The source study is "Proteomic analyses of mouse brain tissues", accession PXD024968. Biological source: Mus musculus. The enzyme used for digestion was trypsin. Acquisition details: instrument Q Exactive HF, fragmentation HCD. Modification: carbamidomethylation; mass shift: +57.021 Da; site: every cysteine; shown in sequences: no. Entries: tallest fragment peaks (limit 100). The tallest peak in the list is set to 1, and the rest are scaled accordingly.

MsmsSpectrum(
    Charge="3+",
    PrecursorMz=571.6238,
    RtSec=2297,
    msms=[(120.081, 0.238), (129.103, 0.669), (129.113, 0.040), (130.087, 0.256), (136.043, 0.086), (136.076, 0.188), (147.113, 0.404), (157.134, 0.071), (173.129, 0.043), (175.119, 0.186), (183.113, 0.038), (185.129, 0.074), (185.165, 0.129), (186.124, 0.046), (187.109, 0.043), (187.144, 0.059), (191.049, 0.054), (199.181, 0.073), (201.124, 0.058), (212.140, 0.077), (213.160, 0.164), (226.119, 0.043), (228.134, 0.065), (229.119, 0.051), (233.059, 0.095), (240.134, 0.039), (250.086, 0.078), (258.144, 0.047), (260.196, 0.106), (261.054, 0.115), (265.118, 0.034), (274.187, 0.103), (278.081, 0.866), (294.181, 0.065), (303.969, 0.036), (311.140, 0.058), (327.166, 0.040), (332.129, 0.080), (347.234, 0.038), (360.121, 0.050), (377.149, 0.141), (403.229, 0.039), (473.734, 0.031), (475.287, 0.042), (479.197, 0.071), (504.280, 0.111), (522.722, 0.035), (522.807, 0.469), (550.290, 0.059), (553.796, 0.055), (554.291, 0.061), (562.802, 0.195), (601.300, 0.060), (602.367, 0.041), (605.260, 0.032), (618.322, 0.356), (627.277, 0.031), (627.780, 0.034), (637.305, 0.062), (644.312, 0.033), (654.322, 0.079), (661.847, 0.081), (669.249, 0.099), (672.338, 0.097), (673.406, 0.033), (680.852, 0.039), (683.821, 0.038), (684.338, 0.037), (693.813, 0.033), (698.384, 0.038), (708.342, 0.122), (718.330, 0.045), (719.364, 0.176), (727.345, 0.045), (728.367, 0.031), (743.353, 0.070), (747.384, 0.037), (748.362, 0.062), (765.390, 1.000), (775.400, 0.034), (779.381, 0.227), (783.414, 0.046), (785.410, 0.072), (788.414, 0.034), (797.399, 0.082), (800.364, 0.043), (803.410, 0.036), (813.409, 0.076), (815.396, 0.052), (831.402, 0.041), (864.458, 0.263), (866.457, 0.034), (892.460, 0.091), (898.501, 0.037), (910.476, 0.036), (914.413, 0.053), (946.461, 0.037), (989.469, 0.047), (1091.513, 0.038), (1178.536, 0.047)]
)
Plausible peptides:
1) M(ox)KDYDLREDAISIK [almost certain, 99%]
Modified residues: oxidation on M1
Formula: C73H121N19O26S
Matched intensity: 28%
Protein match: Nebulin (Neb, A0A571BF58)
Organism: Mus musculus
Neutral mass: 1711.850 Da
Residues the ladder does not order: Y4-D5, L6-A10
Peaks accounted for: y_1-H2O 129.103, y_9(2+) 522.807, y_1 147.113, y_1-NH3 130.087, Y immonium 136.076, y_12(2+) 719.364, y_2 260.196, b_5 669.249, y_11(2+) 661.847, b_2-CH4SO 212.140, precursor-CH4SO(3+) 550.290, y_13(2+) 783.414, b_12(2+) 727.345, b_12-H2O(2+) 718.330, R immonium 129.113, b_3-CH4SO 327.166, b_11(2+) 683.821, y_3 347.234, b_10(2+) 13C 627.780, b_5-CH4SO 605.260, b_10(2+) 627.277